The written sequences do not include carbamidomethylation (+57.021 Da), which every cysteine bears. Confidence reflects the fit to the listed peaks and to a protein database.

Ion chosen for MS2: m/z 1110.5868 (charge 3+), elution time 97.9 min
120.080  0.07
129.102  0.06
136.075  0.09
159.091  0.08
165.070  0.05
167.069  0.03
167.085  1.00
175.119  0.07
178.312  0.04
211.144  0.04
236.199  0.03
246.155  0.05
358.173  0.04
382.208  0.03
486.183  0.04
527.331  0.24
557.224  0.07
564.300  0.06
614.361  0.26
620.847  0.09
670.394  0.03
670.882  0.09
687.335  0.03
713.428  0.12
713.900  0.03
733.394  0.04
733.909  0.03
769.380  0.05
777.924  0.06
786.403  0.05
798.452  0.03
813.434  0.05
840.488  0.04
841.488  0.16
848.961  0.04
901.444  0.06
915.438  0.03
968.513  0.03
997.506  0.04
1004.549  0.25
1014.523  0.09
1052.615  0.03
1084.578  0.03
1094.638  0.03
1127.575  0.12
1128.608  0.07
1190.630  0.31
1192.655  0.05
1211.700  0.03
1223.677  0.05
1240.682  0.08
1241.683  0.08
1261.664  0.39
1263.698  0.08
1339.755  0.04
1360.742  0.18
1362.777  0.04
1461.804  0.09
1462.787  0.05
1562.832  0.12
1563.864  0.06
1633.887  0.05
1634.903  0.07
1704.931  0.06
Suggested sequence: QMGWALVDLLLVSGAAAATTVAWYQVSPLAAR, probable
PTMs: none
Molecular formula: C153H241N39O42S
Theoretical neutral mass: 3328.7642 Da
Precursor mass error: -7.7 ppm
Intensity explained: 57%
Bond coverage: 20 of 31
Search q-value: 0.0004
Taxon: Homo sapiens
Order not shown by the fragments: Q1-L6, D8-L9, S13-A16, P28-A30
Interpreted peaks: immonium Y 136.075 | immonium W 159.091 | y1+ 175.119 | int PL 211.144 | y2+ 246.155 | b4-NH3+ 486.183 | y5+ 527.331 | b5-NH3+ 557.224 | y6+ 614.361 | b6+ 687.335 | y7+ 713.428 | b7-NH3+ 769.380 | b7+ 786.403 | y8+ 841.488 | y9+ 1004.549 | b9+ 1014.523 | b10+ 1127.575 | y10+ 1190.630 | b11+ 1240.682 | b11+ iso1 1241.683 | y11+ 1261.664 | y25-H2O++ 1263.698 | b12+ 1339.755 | y12+ 1360.742 | y13+ 1461.804 | y14+ 1562.832 | y15+ 1633.887 | y15+ iso1 1634.903 | y16+ 1704.931

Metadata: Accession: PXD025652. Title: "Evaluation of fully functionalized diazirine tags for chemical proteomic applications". organism=Homo sapiens. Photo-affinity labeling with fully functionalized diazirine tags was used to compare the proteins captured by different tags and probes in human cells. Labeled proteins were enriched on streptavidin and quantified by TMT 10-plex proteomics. Protease for the digest: trypsin. These are HCD spectra acquired on Orbitrap Fusion Lumos.